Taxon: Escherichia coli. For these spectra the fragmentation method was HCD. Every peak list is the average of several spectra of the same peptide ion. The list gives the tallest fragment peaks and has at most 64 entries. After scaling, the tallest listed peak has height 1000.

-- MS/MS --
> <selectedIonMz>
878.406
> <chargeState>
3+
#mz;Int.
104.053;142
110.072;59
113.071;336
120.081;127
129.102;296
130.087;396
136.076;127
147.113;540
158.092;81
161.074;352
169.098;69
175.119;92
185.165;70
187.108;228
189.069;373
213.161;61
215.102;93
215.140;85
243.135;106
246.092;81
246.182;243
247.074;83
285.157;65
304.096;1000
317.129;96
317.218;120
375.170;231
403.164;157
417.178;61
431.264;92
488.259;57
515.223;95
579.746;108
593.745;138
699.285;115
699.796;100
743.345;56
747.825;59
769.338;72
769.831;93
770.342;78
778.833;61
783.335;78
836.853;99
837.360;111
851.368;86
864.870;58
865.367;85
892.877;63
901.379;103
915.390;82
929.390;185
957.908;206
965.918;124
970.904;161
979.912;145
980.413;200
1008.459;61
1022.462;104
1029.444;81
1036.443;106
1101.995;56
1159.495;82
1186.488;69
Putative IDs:
1) GMDVLEFGGIEPNPAYETLMNAVK, carrying a potassium ion in place of a proton (+37.956 Da) at an undetermined site 0.90
Protein match: NADPH-dependent aldehyde reductase YqhD (yqhD, Q46856)
Ion assignments:
ion	m/z
imm. M	104.053
imm. F	120.081
y1-18	129.102
y1-17	130.087
imm. Y	136.076
y1	147.113
a2	161.074
int PA	169.098
int VL-28	185.165
int DV-28	187.108
b2	189.069
int VL	213.161
int DV	215.102
int TL	215.140
int LE	243.135
int MN	246.092
y2	246.182
int MD	247.074
int NAV	285.157
b3	304.096
int MNA	317.129
y3	317.218
a4	375.170
b4	403.164
y4	431.264
b11	1186.488